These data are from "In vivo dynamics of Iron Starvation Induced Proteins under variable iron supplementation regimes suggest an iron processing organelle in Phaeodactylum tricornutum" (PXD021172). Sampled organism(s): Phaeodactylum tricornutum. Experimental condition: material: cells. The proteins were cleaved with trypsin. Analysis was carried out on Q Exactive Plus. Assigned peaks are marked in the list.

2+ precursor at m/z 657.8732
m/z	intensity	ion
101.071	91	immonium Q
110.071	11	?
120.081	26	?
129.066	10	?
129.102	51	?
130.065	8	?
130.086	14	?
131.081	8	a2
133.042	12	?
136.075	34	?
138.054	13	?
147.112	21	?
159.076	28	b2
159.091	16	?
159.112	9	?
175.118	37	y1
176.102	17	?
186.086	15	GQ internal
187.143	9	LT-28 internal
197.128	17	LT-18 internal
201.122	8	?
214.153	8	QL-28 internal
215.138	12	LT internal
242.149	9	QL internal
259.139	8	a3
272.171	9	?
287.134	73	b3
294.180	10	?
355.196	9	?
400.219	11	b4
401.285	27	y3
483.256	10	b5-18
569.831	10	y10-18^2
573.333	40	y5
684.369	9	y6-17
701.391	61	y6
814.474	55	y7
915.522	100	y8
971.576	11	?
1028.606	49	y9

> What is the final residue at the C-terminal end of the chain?
Arginine (R).

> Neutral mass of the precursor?
Take the m/z, subtract 1.00728, multiply what remains by 2, and you get 1313.732 Da.

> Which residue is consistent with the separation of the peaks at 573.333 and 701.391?
Peak-to-peak difference 128.058; matches glutamine (Q), residue mass 128.059.

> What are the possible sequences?
1) TGQLTIQGDLLR: 0.99